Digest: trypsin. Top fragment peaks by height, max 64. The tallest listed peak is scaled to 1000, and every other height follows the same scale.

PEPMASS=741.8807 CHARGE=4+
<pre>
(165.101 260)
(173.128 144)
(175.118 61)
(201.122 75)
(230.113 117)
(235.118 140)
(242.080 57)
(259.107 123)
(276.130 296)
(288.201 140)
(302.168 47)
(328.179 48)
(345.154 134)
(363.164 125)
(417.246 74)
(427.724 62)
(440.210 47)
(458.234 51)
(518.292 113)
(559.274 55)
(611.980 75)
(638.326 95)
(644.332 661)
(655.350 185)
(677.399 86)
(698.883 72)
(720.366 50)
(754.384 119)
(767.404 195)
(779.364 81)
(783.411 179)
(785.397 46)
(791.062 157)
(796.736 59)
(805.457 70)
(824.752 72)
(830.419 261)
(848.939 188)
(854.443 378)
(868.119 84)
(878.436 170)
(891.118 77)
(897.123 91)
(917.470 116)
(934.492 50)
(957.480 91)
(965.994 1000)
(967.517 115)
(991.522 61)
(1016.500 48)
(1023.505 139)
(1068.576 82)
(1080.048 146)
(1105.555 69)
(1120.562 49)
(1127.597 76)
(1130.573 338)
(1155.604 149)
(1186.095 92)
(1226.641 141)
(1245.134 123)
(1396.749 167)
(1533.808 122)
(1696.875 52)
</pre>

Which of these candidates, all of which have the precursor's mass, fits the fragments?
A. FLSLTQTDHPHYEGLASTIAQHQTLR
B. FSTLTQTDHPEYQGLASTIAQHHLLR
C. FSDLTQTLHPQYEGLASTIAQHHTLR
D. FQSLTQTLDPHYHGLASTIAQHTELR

Best fit: D
Count of matched b and y ions: 2 for A, 3 for B, 6 for C and 33 for D.

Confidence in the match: firm
Identified fragments: {"SL-CO internal": 173.128, "y1": 175.118, "SL internal": 201.122, "TQ internal": 230.113, "PH internal": 235.118, "b2-NH3": 259.107, "b2": 276.130, "y2": 288.201, "SLT internal": 302.168, "y5^2": 328.179, "b3-H2O": 345.154, "b3": 363.164, "y3": 417.246, "y7^2": 427.724, "b4-H2O": 458.234, "y4": 518.292, "y16^3": 611.980, "y5-NH3": 638.326, "y17^3": 644.332, "y5": 655.350, "y13^2": 698.883, "y19^3": 720.366, "y14^2": 767.404, "y6": 783.411, "y21^3": 796.736, "y22^3": 830.419, "y15^2": 848.939, "y7": 854.443, "y23^3": 868.119, "y24^3": 897.123, "y16^2": 917.470, "y17-NH3^2": 957.480, "y17^2": 965.994, "b9-H2O": 1016.500, "y18^2": 1023.505, "y9": 1068.576, "y19^2": 1080.048, "y20^2": 1130.573, "y10": 1155.604, "y21-NH3^2": 1186.095, "y11": 1226.641, "y22^2": 1245.134, "y13": 1396.749, "y14": 1533.808, "y15": 1696.875}